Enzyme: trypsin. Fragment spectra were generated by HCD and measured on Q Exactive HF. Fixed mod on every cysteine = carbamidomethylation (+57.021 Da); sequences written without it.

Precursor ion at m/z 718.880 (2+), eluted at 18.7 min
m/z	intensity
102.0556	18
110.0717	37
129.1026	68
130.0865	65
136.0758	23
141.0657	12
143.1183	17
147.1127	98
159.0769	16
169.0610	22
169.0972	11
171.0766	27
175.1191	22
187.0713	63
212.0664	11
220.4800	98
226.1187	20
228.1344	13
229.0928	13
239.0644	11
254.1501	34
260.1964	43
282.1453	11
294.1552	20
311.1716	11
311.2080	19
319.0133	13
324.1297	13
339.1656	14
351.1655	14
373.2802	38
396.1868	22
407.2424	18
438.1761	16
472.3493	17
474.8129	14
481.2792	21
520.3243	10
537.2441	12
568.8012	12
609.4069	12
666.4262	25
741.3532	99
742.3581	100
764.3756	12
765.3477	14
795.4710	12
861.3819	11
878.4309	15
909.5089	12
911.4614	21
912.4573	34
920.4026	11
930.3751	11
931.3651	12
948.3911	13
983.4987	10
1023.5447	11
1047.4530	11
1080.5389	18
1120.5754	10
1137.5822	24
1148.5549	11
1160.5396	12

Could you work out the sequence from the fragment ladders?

Neutral mass 1435.745 Da (precursor m/z 718.880, 2+).

y series, C-terminal end first, starting from the mass of water plus a proton (19.018):
y1 147.1127: +128.0949 = K
y2 260.1964: +113.0837 = L/I
y3 373.2802: +113.0838 = L/I
y4 472.3493: +99.0691 = V
y5 609.4069: +137.0576 = H
y6 666.4262: +57.0193 = G
y7 795.4710: +129.0448 = E
y8 909.5089: +114.0379 = N
y9 1023.5447: +114.0358 = N
Taking the last y ion from MH+ leaves 413.21 = an unassigned stretch

The steps fix [gap 413.21]NNEGHVLLK, where a mass stands for residues that they leave open. Read L as L or I.

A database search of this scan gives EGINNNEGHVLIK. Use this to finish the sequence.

EGIN accounts for the 413.21 gap (calc. 413.191).
Whole peptide: calculated 1435.742 Da, measured 1435.745.

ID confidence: very high
Peak annotations: 147.1127 (y_1), 260.1964 (y_2), 373.2802 (y_3), 472.3493 (y_4), 609.4069 (y_5), 666.4262 (y_6), 795.4710 (y_7), 909.5089 (y_8), 1023.5447 (y_9), 187.0713 (b_2), 129.1026 (y_1-H2O), 130.0865 (y_1-NH3), 1120.5754 (y_10-NH3), 169.0610 (b_2-H2O), 282.1453 (b_3-H2O), 396.1868 (b_4-H2O), 1047.4530 (b_10-NH3), 1160.5396 (b_11-NH3), 102.0556 (a_1), 159.0769 (a_2), 294.1552 (internal GHV), 324.1297 (internal EGH), 407.2424 (internal GHVL), 110.0717 (immonium H)